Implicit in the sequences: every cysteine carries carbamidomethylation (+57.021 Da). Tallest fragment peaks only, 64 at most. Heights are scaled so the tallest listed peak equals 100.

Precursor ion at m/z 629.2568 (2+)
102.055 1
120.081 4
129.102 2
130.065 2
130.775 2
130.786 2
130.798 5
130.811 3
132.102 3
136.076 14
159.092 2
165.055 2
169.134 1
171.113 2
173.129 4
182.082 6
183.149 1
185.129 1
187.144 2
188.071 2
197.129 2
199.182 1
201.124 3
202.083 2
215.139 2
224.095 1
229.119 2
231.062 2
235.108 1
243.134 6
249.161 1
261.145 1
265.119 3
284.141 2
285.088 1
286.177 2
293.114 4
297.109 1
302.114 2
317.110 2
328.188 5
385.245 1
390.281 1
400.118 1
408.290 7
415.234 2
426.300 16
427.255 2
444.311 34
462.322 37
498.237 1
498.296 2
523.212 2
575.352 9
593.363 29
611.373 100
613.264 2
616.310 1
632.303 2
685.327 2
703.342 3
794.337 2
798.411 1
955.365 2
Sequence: NSDFPVWDDY
Est. probability: 90%
Other possibilities: -
Modifications: none
Calculated monoisotopic mass: 1256.4986 Da
Error: +0.4 ppm
Explained intensity: 9%
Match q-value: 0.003
Source protein: Neuropeptide Y receptor type 5 (NPY5R, Q15761)
Organism: Homo sapiens
Observed mass: 1256.499 Da
Order not shown by the fragments: N1-S2, P5-D8
Peak labels: 120.08: imm. F; 136.08: imm. Y; 159.09: imm. W; 182.08: y1; 202.08: b2; 297.11: y2; 317.11: b3; 794.34: y6

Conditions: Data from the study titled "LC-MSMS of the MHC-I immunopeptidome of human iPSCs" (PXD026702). organism=Homo sapiens. The study profiles MHC class I-presented peptides of human induced pluripotent stem cells to find pluripotency-associated peptides that could serve as shared tumor-specific antigens. Three iPSC lines were analysed either untreated or after interferon gamma treatment to raise MHC-I levels, each in two technical injections. Sample details: strain: Fibro-iPSC; material: cells; treatment: interferon gamma; dose: 40 ng/mL; time: 72 hours; extract: MHC class I immunoprecipitation (W6/32). These peptides were analyzed without prior protease digestion. Mass spectrometer: Q Exactive HF.